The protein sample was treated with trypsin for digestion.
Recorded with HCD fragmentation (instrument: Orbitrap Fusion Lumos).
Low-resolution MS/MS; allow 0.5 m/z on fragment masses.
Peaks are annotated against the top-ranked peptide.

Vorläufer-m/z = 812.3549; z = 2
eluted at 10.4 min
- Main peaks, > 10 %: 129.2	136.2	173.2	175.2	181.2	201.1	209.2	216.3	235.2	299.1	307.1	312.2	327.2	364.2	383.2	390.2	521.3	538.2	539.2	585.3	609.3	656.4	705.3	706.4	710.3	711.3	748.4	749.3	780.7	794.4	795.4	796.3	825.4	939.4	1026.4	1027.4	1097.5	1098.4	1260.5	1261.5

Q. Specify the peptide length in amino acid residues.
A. A total of 14 residues.

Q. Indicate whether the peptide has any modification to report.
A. No.

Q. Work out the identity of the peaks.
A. 175.2 = y1, 312.2 = y2, 538.2 = y4, 609.3 = y5, 710.3 = y6, 825.4 = y7, 939.4 = y8, 1026.4 = y9, 1097.5 = y10, 1260.5 = y11, 201.1 = b2, 364.2 = b3, 521.3 = y4-NH3, 173.2 = a2, 136.2 = imm. Y, 539.2 = y4+i, 711.3 = y6+i, 1027.4 = y9+i, 1098.4 = y10+i, 1261.5 = y11+i

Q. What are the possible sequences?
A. AEYYASNDTAPEHR
Chance of being right: 99%

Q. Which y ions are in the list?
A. y1, y2, y4, y5, y6, y7, y8, y9, y10 and y11.